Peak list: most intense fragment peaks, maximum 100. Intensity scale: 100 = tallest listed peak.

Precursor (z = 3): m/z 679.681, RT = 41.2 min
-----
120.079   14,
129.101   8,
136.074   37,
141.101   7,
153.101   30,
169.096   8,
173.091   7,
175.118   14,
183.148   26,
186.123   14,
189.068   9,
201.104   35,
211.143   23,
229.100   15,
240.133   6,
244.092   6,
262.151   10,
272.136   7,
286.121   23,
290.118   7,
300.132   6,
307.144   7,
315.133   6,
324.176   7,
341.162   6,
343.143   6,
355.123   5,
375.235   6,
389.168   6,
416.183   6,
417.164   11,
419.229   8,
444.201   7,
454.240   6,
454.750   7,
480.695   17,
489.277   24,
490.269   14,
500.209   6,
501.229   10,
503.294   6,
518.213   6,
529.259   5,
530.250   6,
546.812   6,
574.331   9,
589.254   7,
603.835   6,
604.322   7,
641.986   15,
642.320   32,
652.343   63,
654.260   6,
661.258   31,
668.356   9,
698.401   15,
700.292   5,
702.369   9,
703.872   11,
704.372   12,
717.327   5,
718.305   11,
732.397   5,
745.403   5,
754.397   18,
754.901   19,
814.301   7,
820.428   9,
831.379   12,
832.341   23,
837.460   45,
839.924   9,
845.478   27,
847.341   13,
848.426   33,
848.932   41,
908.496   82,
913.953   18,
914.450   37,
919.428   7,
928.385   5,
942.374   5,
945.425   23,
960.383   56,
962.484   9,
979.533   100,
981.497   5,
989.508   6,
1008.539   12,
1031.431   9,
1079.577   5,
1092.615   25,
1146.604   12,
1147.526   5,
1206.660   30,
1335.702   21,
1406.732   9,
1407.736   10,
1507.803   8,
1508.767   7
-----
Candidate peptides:
  LPMGMTAENLAAK(cam)YNISR | strong
PTMs: carbamidomethylation on K13
Elemental formula: C87H145N25O27S2
Theoretical neutral mass: 2036.0183 Da
Matched intensity: 67%
Cleavages seen: 16 of 17
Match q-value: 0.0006
Protein: 3-ketoacyl-CoA thiolase, mitochondrial (Acaa2, Q8BWT1)
Residues the ladder does not order: G4-M5
Assignments:
ion	m/z
imm(Y)	136.074
internal-TA	173.091
y1	175.118
a2	183.148
internal-MG	189.068
internal-PM-CO	201.104
b2	211.143
internal-PM	229.100
internal-EN	244.092
y2	262.151
internal-PMG	286.121
internal-GMT	290.118
b3-H2O	324.176
y3	375.235
internal-PMGM	417.164
y6²⁺	419.229
y7²⁺	454.750
y4	489.277
y8²⁺	490.269
internal-PMGMT	518.213
b5	530.250
y9²⁺	546.812
y10²⁺	603.835
y17³⁺	641.986
y17³⁺+i	642.320
y5	652.343
y11²⁺	668.356
y12²⁺	703.872
y12²⁺+i	704.372
y13²⁺	754.397
y13²⁺+i	754.901
y6-NH3	820.428
b8	831.379
y6	837.460
y15-NH3²⁺	839.924
y15²⁺	848.426
y15²⁺+i	848.932
y7	908.496
y16²⁺	913.953
y16²⁺+i	914.450
b9-NH3	928.385
b9	945.425
y17²⁺	962.484
y8	979.533
y9	1092.615
y10	1206.660
y11	1335.702
y12	1406.732
y12+i	1407.736
y13	1507.803

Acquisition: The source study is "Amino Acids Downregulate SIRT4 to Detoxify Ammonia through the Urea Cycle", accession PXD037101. Sample organism: Mus musculus. Conditions of this sample: material: liver; extract: carbamyl-lysine peptide immunoenrichment. Digest: trypsin. Measured on Orbitrap Fusion Lumos (HCD).